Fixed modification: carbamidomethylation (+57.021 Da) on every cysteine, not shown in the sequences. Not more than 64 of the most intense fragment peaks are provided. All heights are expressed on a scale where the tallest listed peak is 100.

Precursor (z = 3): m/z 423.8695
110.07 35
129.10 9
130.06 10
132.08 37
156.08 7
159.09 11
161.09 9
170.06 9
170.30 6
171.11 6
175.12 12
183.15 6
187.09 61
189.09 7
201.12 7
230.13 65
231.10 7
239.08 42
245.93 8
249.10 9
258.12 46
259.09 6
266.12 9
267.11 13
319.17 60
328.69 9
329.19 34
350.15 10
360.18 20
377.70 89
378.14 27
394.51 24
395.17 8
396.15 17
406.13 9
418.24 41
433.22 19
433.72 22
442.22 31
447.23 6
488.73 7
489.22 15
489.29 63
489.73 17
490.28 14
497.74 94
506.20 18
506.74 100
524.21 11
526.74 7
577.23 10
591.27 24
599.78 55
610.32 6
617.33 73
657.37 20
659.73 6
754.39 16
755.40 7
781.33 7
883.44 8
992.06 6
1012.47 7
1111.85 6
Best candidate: AWEEHQAVGSR
Assignment confidence: firm, 99%
Modified residues: none
Precursor mass error: -2.5 ppm
Residues whose order the peaks leave open: G9-S10
Identified fragments:
mz,ion
175.12,y1 +R
319.17,y3 +GS
418.24,y4 +V
617.33,y6 +QA
754.39,y7 +H
377.70,y7^2
883.44,y8 +E
442.22,y8^2
1012.47,y9 +E
506.74,y9^2
599.78,y10^2 +W
258.12,b2 +AW
781.33,b6
433.22,y8-H2O^2
433.72,y8-NH3^2
497.74,y9-H2O^2
591.27,y10-NH3^2
230.13,a2
171.11,internal AV
231.10,internal EE-CO
249.10,internal EH-H2O
259.09,internal EE
266.12,internal HQ
267.11,internal EH
378.14,internal EEH-H2O
395.17,internal EHQ
396.15,internal EEH
524.21,internal EEHQ
110.07,immonium H
159.09,immonium W

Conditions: Recorded for this sample: run type: standard. Note that fragmentation was by HCD. No biological sample was used; the peptides were synthesised.